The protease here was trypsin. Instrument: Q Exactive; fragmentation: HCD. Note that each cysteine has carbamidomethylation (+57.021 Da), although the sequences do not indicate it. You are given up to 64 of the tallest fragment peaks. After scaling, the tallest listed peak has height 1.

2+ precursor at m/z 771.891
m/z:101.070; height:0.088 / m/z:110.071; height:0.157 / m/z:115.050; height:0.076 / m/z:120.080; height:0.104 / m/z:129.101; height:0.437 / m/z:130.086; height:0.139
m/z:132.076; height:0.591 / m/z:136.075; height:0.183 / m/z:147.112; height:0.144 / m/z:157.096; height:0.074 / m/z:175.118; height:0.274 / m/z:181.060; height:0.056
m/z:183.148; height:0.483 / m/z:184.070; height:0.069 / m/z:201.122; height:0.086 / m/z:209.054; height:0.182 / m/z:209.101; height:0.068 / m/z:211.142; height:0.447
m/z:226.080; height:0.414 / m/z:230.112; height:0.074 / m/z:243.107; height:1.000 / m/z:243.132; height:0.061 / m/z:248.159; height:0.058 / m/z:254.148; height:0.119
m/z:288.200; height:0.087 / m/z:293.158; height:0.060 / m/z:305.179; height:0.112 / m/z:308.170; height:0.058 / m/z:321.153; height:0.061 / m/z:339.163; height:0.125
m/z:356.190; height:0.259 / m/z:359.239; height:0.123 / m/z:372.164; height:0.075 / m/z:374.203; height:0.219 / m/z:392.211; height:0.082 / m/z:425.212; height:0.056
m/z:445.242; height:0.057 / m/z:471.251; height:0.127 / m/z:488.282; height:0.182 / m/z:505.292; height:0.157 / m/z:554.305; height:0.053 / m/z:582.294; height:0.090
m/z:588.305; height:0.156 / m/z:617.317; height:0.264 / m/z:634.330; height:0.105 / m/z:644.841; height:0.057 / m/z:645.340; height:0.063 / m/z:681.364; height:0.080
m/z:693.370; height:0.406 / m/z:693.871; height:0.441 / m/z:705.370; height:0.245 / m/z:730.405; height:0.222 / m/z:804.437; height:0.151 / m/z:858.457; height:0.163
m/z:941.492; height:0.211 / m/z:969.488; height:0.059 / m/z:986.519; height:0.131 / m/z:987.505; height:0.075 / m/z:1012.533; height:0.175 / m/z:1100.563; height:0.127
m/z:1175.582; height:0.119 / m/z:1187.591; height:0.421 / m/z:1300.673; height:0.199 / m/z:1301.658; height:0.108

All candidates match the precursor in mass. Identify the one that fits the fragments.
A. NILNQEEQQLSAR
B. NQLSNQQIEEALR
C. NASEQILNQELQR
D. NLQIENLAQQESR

NQLSNQQIEEALR, labeled B. Matched fragment ions of the b and y series: 1 for A, 13 for B, 1 for C and 3 for D.

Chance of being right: 99%
Interpreted peaks:
- 101.070: immonium Q
- 175.118: y1
- 226.080: b2-17
- 243.107: b2
- 288.200: y2
- 339.163: b3-17
- 356.190: b3
- 359.239: y3
- 425.212: b4-18
- 471.251: y4-17
- 488.282: y4
- 617.317: y5
- 730.405: y6
- 858.457: y7
- 969.488: y8-17
- 986.519: y8
- 1100.563: y9
- 1187.591: y10
- 1300.673: y11